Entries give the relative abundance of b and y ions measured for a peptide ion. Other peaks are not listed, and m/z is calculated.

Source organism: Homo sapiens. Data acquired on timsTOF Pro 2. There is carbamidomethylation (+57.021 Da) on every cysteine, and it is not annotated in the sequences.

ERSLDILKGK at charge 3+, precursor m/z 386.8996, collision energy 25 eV
279.702:16 y5++,
286.151:54 b2,
332.229:100 y3,
373.183:51 b3,
445.313:93 y4,
486.267:66 b4,
601.294:99 b5,
673.424:55 y6,
714.378:56 b6,
827.462:80 b7

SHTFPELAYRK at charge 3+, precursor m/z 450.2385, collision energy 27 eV
225.098:20 b2,
269.161:24 y4++,
285.637:17 b5++,
303.214:16 y2,
325.703:33 y5++,
326.146:23 b3,
350.158:26 b6++,
438.751:20 y7++,
466.277:40 y3,
473.214:52 b4,
512.285:13 y8++,
537.314:100 y4,
562.809:21 y9++,
570.267:16 b5,
601.801:16 b10++,
631.338:16 y10++,
650.398:60 y5,
699.310:32 b6,
779.441:27 y6,
812.394:12 b7,
876.494:21 y7,
883.431:14 b8,
1023.562:8 y8

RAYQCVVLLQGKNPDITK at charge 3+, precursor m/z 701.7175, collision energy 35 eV
248.160:37 y2,
340.153:39 b5++,
344.187:12 y6++,
361.245:34 y3,
389.687:38 b6++,
391.209:15 b3,
439.221:30 b7++,
495.763:39 b8++,
500.775:32 y9++,
519.267:52 b4,
552.305:40 b9++,
557.317:64 y10++,
573.324:41 y5,
613.859:50 y11++,
616.334:50 b10++,
644.845:10 b11++,
663.393:28 y12++,
679.298:29 b5,
687.367:38 y6,
765.914:54 b13++,
778.366:54 b6,
815.462:32 y7,
871.954:57 b15++,
872.484:33 y8,
877.435:43 b7,
928.496:23 b16++,
938.503:19 y16++,
979.020:16 b17++,
990.519:100 b8,
1000.542:28 y9,
1103.603:36 b9,
1113.626:24 y10,
1226.710:9 y11,
1231.662:11 b10,
1288.683:19 b11,
1530.821:19 b13

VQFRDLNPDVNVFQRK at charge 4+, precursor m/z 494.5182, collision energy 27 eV
228.134:76 b2,
303.214:58 y2,
323.669:38 b5++,
431.272:35 y3,
437.233:55 b7++,
503.277:57 y8++,
543.272:84 b9++,
551.804:99 y9++,
578.341:100 y4,
608.825:73 y10++,
646.331:99 b5,
649.828:77 b11++,
677.409:55 y5,
759.415:70 b6,
791.452:52 y6,
873.458:96 b7,
874.466:35 y14++,
890.521:56 y7,
1005.548:7 y8,
1085.537:49 b9,
1102.600:24 y9

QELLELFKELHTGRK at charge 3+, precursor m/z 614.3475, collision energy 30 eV
258.108:58 b2,
356.217:84 y6++,
371.193:59 b3,
461.283:65 y4,
484.277:58 b4,
484.785:100 y8++,
558.320:70 y9++,
598.342:30 y5,
613.319:29 b5,
614.862:66 y10++,
679.383:59 y11++,
711.426:55 y6,
735.925:92 y12++,
741.404:86 b12++,
792.467:52 y13++,
840.469:35 y7,
856.988:45 y14++,
873.472:35 b7,
968.564:28 y8

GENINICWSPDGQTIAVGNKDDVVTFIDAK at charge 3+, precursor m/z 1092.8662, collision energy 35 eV
414.198:47 b4,
446.261:100 y4,
528.241:50 b5,
641.325:72 b6,
711.367:71 y13++,
801.356:59 b7,
987.435:57 b8,
996.026:35 y19++,
1074.467:51 b9,
1102.066:45 y21++,
1145.582:74 y22++,
1318.637:22 y24++

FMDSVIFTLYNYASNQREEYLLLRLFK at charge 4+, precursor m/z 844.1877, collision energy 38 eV
279.116:73 b2,
394.143:34 b3,
481.175:55 b4,
580.244:88 b5,
597.866:100 y9++,
676.450:44 y5,
693.328:24 b6,
740.438:77 y11++,
789.535:43 y6,
840.396:48 b7,
861.489:96 y13++,
905.005:62 y14++,
940.523:43 y15++,
941.444:32 b8,
1022.055:48 y16++,
1054.528:47 b9,
1065.682:28 y8,
1079.076:77 y17++,
1160.608:87 y18++,
1194.724:51 y9,
1217.150:71 y19++,
1217.591:21 b10,
1267.674:40 y20++,
1323.767:48 y10,
1341.208:65 y21++

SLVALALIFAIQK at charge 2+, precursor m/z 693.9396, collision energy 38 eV
300.192:34 b3,
371.229:34 b4,
388.255:21 y3,
459.293:46 y4,
484.313:37 b5,
555.350:15 b6,
606.361:64 y5,
668.434:26 b7,
719.445:98 y6,
781.518:17 b8,
832.529:38 y7,
903.566:100 y8,
928.587:39 b9,
999.624:10 b10,
1016.650:29 y9,
1087.687:50 y10,
1186.756:28 y11

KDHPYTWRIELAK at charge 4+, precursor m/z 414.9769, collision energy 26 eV
331.234:76 y3,
381.188:73 b3,
458.274:84 y7++,
542.770:78 b8++,
573.361:75 y5,
590.330:81 y9++,
599.312:79 b9++,
638.856:80 y10++,
729.462:22 y6,
915.541:51 y7,
1016.589:100 y8

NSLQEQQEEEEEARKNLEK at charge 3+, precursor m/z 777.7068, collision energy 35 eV
202.082:54 b2,
315.166:63 b3,
443.225:35 b4,
558.804:48 y9++,
572.267:35 b5,
623.325:75 y10++,
687.847:59 y11++,
752.368:54 y12++,
816.397:50 y13++,
828.385:11 b7,
880.427:30 y14++,
944.948:55 y15++,
1008.977:100 y16++,
1065.519:53 y17++,
1109.035:63 y18++,
1245.643:51 y10